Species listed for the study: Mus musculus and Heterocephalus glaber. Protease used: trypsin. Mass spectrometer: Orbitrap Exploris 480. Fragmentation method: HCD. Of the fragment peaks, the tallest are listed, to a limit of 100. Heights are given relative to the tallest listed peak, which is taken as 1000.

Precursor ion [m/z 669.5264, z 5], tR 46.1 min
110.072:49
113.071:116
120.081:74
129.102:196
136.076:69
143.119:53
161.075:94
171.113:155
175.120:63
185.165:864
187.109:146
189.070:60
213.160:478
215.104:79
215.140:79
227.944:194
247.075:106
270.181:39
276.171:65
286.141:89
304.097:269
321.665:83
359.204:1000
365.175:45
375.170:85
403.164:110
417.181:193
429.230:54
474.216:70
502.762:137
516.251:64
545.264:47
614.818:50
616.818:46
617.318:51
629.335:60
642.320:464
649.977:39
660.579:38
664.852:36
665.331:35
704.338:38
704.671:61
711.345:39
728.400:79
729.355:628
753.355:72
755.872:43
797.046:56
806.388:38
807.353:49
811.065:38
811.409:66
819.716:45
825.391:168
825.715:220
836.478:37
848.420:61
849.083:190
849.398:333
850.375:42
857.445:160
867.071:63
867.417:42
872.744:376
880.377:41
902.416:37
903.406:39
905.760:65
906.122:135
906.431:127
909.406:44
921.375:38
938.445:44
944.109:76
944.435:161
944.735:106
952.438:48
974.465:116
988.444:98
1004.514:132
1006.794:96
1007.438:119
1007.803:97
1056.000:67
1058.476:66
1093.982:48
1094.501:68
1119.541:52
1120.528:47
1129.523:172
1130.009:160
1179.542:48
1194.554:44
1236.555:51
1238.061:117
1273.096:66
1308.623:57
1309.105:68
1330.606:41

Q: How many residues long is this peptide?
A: Peptide length = 30 residues.

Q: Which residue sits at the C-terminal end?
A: R = arginine.

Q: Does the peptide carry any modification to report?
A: Negative.

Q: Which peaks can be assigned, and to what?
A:
175.12 y1 +R
359.20 y3 +PS
545.26 y5 +AD
642.32 y6 +P
321.67 y6^2
729.36 y7 +S
365.18 y7^2
857.45 y8 +K
429.23 y8^2
1004.51 y9 +F
502.76 y9^2
1119.54 y10 +D
616.82 y11^2 +L
755.87 y13^2 +YD
848.42 y15^2 +GK
974.47 y17^2 +HD
649.98 y17^3
1056.00 y18^2 +Y
704.34 y18^3
1129.52 y19^2 +F
753.36 y19^3
825.39 y21^3 +SE
1273.10 y22^2 +A
1308.62 y23^2 +A
872.74 y23^3
905.76 y24^3 +V
944.11 y25^3 +D
1006.79 y27^3 +GM
213.16 b2 +IV
629.34 b6
728.40 b7 +V
704.67 b19^3
711.35 y7-H2O
1330.61 y12-NH3
665.33 y12-H2O^2
811.41 y14-NH3^2
1120.53 y19-H2O^2
185.17 a2
143.12 IG-CO internal
161.08 GM-CO internal
171.11 IG internal
187.11 DV-CO internal
189.07 GM internal
215.10 DV internal
247.08 MD internal
270.18 VIG internal
276.17 FK internal
286.14 DVA internal
304.10 GMD internal
403.16 GMDV internal
417.18 IGMD internal
110.07 imm. H
120.08 imm. F
136.08 imm. Y
617.32 y11^2 isotope

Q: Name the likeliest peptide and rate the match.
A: IVIGMDVAASEFYHDGKYDLDFKSPADPSR, probability 0.99

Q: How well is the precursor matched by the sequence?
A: Compared with the calculated m/z (669.5246), the error amounts to +2.7 ppm.

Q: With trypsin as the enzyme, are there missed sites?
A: Yes; the enzyme missed 2, after K17 and K23.

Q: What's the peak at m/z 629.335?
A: The ion b6 gives the peak at m/z 629.335; it corresponds to the first 6 residues (IVIGMD), charge 1+.